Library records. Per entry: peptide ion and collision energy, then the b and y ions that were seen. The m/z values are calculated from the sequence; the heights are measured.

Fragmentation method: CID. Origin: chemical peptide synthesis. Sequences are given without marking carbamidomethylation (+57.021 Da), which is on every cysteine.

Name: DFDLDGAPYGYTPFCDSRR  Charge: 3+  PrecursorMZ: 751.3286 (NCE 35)
263.10	77	b2
267.14	3	y4^2
331.22	3	y2
347.16	2	y5^2
378.13	261	b3
418.25	20	y3
469.22	25	y7^2
491.21	98	b4
519.74	44	y8^2
533.28	3	y4
601.27	18	y9^2
606.24	150	b5
629.79	46	y10^2
663.26	39	b6
693.31	16	y5
711.32	24	y11^2
734.30	364	b7
759.84	707	y12^2
795.36	142	y13^2
823.87	823	y14^2
831.35	7	b8
840.38	4	y6
881.39	999	y15^2
937.93	373	y16^2
994.42	11	b9
995.44	564	y17^2
1038.48	2	y8
1039.43	4	b18^2
1051.44	4	b10
1068.98	3	y18^2
1201.54	2	y9
1214.50	8	b11
1258.56	9	y10
1315.55	7	b12

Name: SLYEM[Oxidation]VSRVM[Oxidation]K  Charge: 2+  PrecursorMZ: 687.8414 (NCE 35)
201.12	39	b2
294.15	206	y2
364.19	93	b3
368.21	9	y6^2
393.22	208	y3
441.73	111	y7^2
491.74	229	b8^2
493.23	112	b4
506.25	153	y8^2
541.27	121	b9^2
549.32	254	y4
587.78	999	y9^2
614.79	200	b10^2
636.35	574	y5
640.26	84	b5
644.33	112	y10^2
735.42	351	y6
739.33	85	b6
826.37	41	b7
882.45	293	y7
982.47	412	b8
1011.50	199	y8
1081.53	470	b9
1174.56	105	y9
1228.57	192	b10

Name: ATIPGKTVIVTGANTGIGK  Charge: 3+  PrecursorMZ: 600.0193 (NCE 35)
173.09	3	b2
187.62	2	y4^2
204.13	85	y2
284.68	33	b6^2
286.18	60	b3
295.17	2	y6^2
317.22	41	y3
359.20	21	y8^2
374.24	68	y4
383.23	12	b4
409.72	279	y9^2
440.25	13	b5
441.28	142	b9^2
459.26	174	y10^2
475.29	63	y5
490.81	414	b10^2
515.80	36	y11^2
541.33	484	b11^2
565.33	12	y12^2
568.35	25	b6
569.85	43	b12^2
589.33	145	y6
605.36	4	b13^2
660.37	224	y7
662.39	85	b14^2
669.39	9	b7
679.90	11	y14^2
708.41	21	y15^2
712.91	58	b15^2
717.39	770	y8
741.42	99	b16^2
756.94	999	y16^2
768.46	110	b8
797.96	321	b17^2
813.48	78	y17^2
818.44	437	y9
826.47	56	b18^2
881.55	199	b9
917.51	77	y10
980.61	105	b10
1030.59	12	y11
1081.66	9	b11
1138.68	1	b12